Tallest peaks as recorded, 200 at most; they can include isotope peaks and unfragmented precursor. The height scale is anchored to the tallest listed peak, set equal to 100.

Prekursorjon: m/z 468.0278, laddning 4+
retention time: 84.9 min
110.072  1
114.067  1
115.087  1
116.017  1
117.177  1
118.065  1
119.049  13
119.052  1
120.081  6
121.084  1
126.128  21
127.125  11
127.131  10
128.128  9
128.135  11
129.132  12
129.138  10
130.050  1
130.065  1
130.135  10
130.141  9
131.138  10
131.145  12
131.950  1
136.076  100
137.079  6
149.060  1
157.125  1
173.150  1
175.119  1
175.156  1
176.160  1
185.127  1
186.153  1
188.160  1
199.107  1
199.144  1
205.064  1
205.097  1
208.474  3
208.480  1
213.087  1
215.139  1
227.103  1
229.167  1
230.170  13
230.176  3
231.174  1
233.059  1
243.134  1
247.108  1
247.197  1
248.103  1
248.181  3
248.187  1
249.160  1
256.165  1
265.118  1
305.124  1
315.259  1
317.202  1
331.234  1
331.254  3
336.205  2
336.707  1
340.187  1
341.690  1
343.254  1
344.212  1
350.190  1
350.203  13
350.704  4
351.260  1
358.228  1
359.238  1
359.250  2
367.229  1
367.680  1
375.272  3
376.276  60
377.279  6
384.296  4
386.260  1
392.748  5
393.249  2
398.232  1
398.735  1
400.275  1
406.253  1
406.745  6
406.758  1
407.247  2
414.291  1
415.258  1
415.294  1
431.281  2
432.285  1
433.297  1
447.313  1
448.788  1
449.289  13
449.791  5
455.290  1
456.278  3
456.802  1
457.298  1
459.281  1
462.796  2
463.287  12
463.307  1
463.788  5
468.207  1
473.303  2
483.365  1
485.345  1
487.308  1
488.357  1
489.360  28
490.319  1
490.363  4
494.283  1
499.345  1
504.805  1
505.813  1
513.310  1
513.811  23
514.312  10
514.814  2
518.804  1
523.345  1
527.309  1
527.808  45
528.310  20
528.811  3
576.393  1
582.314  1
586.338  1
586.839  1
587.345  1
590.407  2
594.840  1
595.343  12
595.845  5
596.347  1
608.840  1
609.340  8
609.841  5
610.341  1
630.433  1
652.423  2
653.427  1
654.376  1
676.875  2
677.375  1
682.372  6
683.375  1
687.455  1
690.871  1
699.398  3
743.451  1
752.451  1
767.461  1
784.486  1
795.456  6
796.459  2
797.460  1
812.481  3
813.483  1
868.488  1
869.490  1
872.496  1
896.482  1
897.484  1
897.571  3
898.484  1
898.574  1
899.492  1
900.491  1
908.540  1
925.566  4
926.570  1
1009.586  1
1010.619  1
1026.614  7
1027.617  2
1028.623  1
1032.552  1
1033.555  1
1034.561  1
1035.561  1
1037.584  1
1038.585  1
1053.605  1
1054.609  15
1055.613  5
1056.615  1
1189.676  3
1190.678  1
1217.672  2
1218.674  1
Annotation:
126.128 tag reporter
127.125 tag reporter
127.131 tag reporter
128.128 tag reporter
128.135 tag reporter
129.132 tag reporter
129.138 tag reporter
130.135 tag reporter
130.141 tag reporter
131.138 tag reporter
131.145 tag reporter
136.076 imm Y
137.079 imm Y 13C
199.107 PE-CO internal
215.139 EL-CO internal
227.103 PE internal
230.170 tag ion
231.174 tag ion 13C
243.134 EL internal
317.202 b1+
340.187 PEL internal
341.690 b4-NH3++
350.203 b4++
350.704 b4++ 13C
359.250 y1-NH3+
376.276 y1+
377.279 y1+ 13C
398.232 b5-NH3++
406.745 b5++
407.247 b5++ 13C
455.290 b2-H2O+
456.278 b2-NH3+
463.287 b6++
463.788 b6++ 13C
473.303 b2+
489.360 y2+
490.363 y2+ 13C
518.804 b7-H2O++
527.808 b7++
528.310 b7++ 13C
528.811 b7++ 13C2
582.314 PELLE internal
609.340 b8++
609.841 b8++ 13C
610.341 b8++ 13C2
652.423 y3+
653.427 y3+ 13C
682.372 b4-NH3+
683.375 b4-NH3+ 13C
690.871 b9++
699.398 b4+
784.486 a5+
795.456 b5-NH3+
796.459 b5-NH3+ 13C
797.460 b5-NH3+ 13C2
812.481 b5+
813.483 b5+ 13C
897.571 a6+
898.574 a6+ 13C
908.540 b6-NH3+
925.566 b6+
926.570 b6+ 13C
1026.614 a7+
1027.617 a7+ 13C
1028.623 a7+ 13C2
1037.584 b7-NH3+
1038.585 b7-NH3+ 13C
1054.609 b7+
1055.613 b7+ 13C
1056.615 b7+ 13C2
1189.676 a8+
1190.678 a8+ 13C
1217.672 b8+
1218.674 b8+ 13C
Suggested sequence: (+229.16)-SRPELLEYYIK(+229.16) (confidence 0.99)
Modifications: a TMT 6/10/11-plex tag on the N-terminus and a TMT 6/10/11-plex tag on K11 | Calculated monoisotopic mass: 1868.0813 Da | Intensity explained: 74% | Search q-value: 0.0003 | Neutral mass: 1868.082 Da | Stretches of unproven order: P3-E4

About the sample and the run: Species: Homo sapiens. Sample conditions: run type: fraction series; material: cells; fraction: 5. Peptides were produced with trypsin as the protease. Instrument: Q Exactive HF; fragmentation: HCD.